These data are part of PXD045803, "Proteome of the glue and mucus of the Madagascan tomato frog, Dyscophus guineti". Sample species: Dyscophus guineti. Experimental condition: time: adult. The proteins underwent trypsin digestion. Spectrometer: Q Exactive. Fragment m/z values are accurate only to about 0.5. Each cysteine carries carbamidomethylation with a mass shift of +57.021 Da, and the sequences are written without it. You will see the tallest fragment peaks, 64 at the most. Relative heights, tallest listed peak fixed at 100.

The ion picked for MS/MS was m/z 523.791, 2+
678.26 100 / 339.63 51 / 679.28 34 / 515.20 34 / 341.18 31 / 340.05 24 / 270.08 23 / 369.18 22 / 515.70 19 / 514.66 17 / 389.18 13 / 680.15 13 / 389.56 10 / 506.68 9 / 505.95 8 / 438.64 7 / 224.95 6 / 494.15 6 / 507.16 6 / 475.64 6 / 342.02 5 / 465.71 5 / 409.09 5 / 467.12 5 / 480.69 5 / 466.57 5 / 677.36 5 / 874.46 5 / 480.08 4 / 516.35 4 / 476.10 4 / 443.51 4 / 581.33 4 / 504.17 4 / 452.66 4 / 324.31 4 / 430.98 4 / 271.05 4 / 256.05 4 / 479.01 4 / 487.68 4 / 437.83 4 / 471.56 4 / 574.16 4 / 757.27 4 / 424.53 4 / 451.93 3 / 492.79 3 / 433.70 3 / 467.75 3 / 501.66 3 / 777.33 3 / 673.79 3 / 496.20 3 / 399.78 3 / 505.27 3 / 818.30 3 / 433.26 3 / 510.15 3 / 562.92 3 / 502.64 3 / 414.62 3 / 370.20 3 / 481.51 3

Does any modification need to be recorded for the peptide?
No modification to report.

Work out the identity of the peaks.
y5	581.33
y6	678.26
y6²⁺	339.63
y7	777.33
y7²⁺	389.18
b3	270.08
b4	369.18
b8	757.27
a4	341.18
precursor-H2O²⁺	515.20
precursor-NH3²⁺	515.70
b4 M+1	370.20
y6 M+1	679.28

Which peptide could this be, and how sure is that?
  LGVVPPGHDR, 0.99